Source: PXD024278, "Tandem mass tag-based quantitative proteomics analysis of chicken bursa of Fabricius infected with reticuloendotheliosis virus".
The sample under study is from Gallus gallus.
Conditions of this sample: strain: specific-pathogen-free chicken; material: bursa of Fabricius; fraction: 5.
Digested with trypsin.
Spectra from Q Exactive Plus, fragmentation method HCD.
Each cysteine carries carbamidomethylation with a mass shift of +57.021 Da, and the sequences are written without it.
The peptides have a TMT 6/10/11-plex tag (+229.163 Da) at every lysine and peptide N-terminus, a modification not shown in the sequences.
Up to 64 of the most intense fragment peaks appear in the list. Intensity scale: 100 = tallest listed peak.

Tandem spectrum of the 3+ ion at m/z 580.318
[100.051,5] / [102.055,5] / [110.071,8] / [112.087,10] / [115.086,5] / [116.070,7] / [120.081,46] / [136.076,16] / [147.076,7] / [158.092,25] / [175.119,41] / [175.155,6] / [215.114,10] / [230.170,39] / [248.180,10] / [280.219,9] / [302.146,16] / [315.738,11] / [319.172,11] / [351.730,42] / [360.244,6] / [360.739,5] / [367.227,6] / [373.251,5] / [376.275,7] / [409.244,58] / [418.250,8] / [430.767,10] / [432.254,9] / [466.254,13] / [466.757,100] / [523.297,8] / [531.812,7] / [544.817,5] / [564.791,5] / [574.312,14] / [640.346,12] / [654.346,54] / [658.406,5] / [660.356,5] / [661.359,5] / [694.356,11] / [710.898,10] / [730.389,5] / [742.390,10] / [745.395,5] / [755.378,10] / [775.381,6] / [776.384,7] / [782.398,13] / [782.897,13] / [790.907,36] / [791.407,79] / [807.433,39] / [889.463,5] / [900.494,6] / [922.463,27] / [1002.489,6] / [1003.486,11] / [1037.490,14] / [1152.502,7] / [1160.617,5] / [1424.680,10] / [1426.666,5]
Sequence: KDDDLDFISGR (99%)
Mods: only the fixed ones
Formula: C70[13C]8H125N17[15N]2O25
Calculated mass: 1737.9303 Da
Bond coverage: 8 of 10
Stretches of unproven order: K1-D2, S9-G10
Peak assignments:
* 112.087 = imm. R-NH3
* 120.081 = imm. F
* 158.092 = y1-NH3
* 175.119 = y1
* 215.114 = y2-NH3
* 230.170 = intact tag
* 302.146 = y3-NH3
* 319.172 = y3
* 351.730 = b2++
* 409.244 = b3++
* 432.254 = y4
* 466.757 = b4++
* 523.297 = b5++
* 574.312 = precursor-H2O+++
* 654.346 = b7++
* 694.356 = y6
* 745.395 = b9-H2O++
* 807.433 = y7
* 922.463 = y8
* 1037.490 = y9
* 1160.617 = b6